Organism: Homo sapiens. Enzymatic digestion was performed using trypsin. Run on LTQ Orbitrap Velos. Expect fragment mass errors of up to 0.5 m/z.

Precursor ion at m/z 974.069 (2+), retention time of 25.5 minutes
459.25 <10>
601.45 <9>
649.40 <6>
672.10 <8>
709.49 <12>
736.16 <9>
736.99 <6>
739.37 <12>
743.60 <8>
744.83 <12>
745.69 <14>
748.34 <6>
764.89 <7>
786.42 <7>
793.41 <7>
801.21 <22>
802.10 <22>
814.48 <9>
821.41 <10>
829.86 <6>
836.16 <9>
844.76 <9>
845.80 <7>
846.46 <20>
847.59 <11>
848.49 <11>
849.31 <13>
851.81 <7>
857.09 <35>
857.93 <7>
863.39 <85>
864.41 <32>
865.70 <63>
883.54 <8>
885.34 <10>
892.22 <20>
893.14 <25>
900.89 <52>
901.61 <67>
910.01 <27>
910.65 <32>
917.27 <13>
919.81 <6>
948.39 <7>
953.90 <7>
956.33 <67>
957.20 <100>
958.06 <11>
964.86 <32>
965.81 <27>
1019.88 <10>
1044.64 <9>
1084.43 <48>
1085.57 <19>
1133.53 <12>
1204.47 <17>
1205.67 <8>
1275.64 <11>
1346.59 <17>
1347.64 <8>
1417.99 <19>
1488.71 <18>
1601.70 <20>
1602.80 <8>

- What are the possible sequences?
  1. NHKLRVDKAAAAAAALQAK [99%]

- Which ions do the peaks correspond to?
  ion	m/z
y4	459.25
b5	649.40
y7	672.10
b15(2+)	744.83
b6	748.34
b7	863.39
b7 M+1	864.41
y10	885.34
b18(2+)	900.89
y11	956.33
parent-H2O(2+)	964.86
y12	1084.43
y12 M+1	1085.57
b10	1133.53
b11	1204.47
b12	1275.64
b13	1346.59
b13 M+1	1347.64
b15	1488.71
b16	1601.70
b16 M+1	1602.80

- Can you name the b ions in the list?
  b5, b6, b7, b10, b11, b12, b13, b15, b16 and b18.

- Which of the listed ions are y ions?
  y4, y7, y10, y11 and y12.

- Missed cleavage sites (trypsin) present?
  Cleavage was missed after K3, R5 and K8, for a total of 3.

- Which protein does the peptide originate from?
  Large ribosomal subunit protein uL4 (RPL4, P36578), residues 346 to 364.